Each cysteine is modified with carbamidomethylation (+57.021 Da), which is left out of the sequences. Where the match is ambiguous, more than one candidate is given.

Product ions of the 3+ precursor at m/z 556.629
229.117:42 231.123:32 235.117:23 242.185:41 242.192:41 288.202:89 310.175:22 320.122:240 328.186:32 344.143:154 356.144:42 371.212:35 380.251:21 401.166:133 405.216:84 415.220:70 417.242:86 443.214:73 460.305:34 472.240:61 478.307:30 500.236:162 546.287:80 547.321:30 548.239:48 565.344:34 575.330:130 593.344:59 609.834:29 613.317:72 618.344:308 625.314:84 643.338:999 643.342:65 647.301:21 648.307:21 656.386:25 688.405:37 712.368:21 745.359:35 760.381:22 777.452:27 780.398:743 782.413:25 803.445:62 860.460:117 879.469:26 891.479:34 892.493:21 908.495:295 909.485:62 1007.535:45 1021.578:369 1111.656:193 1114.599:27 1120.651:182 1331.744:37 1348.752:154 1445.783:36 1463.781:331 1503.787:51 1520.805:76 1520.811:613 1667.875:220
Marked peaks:
229.117,internal DI
235.117,internal HP
242.185,internal LK
288.202,y(2)+
320.122,b(3)+
328.186,internal IDV
344.143,internal DID
356.144,internal PEE
401.166,internal GDID
417.242,y(3)+
443.214,internal DIDV
546.287,y(4)+
548.239,b(5)+
609.834,y(10)-NH3++
618.344,y(10)++
643.342,y(5)+
647.301,b(6)+
760.381,b(7)+
780.398,y(6)+
891.479,y(7)-NH3+
908.495,y(7)+
1007.535,b(9)-H2O+
1021.578,y(8)+
1120.651,y(9)+
1331.744,y(11)-NH3+
1348.752,y(11)+
1445.783,y(12)-H2O+
1463.781,y(12)+
1503.787,y(13)-NH3+
1520.805,y(13)+
1667.875,parent+
Shortlist:
#1 FGDIDVLKHPEELR - 99%
Molecular formula: C75H118N20O23; Theoretical neutral mass: 1666.8679 Da; Bonds covered: 12 of 13; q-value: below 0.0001; Precursor neutral mass: 1666.865 Da; Order not fixed by the main ion series: L13-R14

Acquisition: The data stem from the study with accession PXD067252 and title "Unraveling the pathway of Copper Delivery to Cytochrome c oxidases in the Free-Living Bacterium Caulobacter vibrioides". Biological source: Caulobacter vibrioides NA1000. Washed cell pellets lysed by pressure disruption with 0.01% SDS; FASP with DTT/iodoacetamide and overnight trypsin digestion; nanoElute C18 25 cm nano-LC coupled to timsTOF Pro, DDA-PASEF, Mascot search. Recorded for this sample: strain: NA1000; material: whole cells. The digesting enzyme was trypsin. Instrument of acquisition: timsTOF Pro.